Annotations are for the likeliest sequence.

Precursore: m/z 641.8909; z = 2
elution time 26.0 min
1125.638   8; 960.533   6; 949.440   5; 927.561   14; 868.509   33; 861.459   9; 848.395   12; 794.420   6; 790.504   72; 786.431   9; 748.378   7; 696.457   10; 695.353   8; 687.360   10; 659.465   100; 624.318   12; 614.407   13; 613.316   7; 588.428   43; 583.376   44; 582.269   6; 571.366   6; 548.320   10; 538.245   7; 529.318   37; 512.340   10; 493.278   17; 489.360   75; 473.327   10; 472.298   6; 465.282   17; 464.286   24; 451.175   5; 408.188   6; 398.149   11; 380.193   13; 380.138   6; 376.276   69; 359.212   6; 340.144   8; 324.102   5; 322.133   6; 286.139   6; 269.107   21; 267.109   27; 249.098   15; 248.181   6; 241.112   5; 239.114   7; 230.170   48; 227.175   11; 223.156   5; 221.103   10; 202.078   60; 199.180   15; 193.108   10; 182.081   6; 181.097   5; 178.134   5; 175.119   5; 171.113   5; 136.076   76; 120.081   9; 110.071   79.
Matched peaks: y1 +K(tmt) (376.276), y2 +L (489.360), y3 +V (588.428), y4 +A (659.465), y5 +M (790.504), y6 +H (927.561), y6(2+) (464.286), b2 +IL (227.175), b4 +EH (493.278), b5 +M (624.318), b6 +A (695.353), b7 +V (794.420), a2 (199.180), a4 (465.282), internal AV (171.113), internal EH-CO (239.114), internal HM-CO (241.112), internal EH-H2O (249.098), internal EH (267.109), internal HM (269.107), internal HMA (340.144), internal EHM-H2O (380.138), internal LEH (380.193), internal EHM (398.149), immonium H (110.071), cleaved tag (230.170)
Proposed peptide: ILEHMAVLK(tmt)
P(correct): 99%
Molecular formula: C56[13C]4H104N13[15N]O14S | Calculated monoisotopic mass: 1281.7682 Da | Error: -0.7 ppm | Bond coverage: 7 of 8 | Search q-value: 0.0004

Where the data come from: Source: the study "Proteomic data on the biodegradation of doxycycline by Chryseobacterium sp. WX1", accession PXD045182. Sample: Chryseobacterium sp. P567. Digestion: trypsin. Acquisition details: instrument Orbitrap Exploris 480, fragmentation HCD.